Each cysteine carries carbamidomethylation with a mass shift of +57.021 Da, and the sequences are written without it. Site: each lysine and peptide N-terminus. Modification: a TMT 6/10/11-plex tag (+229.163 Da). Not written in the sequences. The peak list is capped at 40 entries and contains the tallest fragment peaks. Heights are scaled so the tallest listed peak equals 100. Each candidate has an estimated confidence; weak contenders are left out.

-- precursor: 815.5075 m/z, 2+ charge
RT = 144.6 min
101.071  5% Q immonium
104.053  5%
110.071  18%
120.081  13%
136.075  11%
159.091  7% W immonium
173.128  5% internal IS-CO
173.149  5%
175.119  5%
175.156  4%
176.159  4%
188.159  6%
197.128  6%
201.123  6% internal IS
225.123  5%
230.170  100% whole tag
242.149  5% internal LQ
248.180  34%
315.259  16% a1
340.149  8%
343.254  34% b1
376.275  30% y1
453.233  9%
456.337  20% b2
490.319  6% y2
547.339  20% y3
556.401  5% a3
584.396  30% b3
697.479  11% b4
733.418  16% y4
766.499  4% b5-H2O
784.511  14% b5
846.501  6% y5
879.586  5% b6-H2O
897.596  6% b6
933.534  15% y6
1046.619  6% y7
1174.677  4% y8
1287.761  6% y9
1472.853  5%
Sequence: LLQISLWGNK (prob. 99%)
Modifications: only the fixed ones
Theoretical neutral mass: 1629.0020 Da
Error: -0.9 ppm
Explained intensity: 74%
Bonds covered: 9 of 9
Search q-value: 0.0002
Protein match: Damage-control phosphatase ARMT1 (Armt1, A6H630)
Species: Mus musculus
Neutral mass: 1629.000 Da

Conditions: Source species: Mus musculus. Conditions of this sample: material: primary lung fibroblasts; tmt channels: control, hypoosmotic, hyperosmotic, low temperature, high temperature (duplicates) mixed in one run. The digesting enzyme was trypsin. Measured on Q Exactive (HCD).